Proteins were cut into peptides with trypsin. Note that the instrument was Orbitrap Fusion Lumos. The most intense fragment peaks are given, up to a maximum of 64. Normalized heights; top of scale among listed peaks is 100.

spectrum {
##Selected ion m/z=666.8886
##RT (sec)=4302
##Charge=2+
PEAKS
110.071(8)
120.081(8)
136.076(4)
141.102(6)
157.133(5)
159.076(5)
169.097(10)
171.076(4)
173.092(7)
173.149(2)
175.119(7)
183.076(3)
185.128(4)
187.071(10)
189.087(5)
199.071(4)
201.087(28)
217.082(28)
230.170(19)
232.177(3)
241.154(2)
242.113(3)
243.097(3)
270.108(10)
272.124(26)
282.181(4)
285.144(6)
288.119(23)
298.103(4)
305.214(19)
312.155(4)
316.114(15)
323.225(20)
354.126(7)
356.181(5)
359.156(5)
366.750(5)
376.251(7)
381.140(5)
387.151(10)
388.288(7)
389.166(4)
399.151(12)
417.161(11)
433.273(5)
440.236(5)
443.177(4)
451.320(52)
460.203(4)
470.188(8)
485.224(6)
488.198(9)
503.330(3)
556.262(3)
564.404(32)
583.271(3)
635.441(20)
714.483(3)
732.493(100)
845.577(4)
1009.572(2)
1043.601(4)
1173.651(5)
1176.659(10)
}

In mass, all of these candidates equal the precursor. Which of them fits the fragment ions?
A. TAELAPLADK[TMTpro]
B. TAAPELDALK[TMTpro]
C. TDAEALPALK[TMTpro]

C - TDAEALPALK[TMTpro].

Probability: 0.99
Assignments: 141.102 = int. PA-CO | 157.133 = int. AL-CO | 159.076 = int. DA-CO | 169.097 = int. PA | 173.092 = int. AE-CO | 183.076 = int. AE-H2O | 185.128 = int. AL | 187.071 = int. DA | 189.087 = a2 | 199.071 = b2-H2O | 201.087 = int. AE | 217.082 = b2 | 270.108 = b3-H2O | 272.124 = int. AEA | 282.181 = int. ALP | 288.119 = b3 | 298.103 = int. DAE-H2O | 305.214 = whole tag | 316.114 = int. DAE | 387.151 = int. DAEA | 389.166 = a4 | 399.151 = b4-H2O | 417.161 = b4 | 451.320 = y1 | 460.203 = a5 | 470.188 = b5-H2O | 488.198 = b5 | 564.404 = y2 | 583.271 = b6-H2O | 635.441 = y3 | 714.483 = y4-H2O | 732.493 = y4 | 845.577 = y5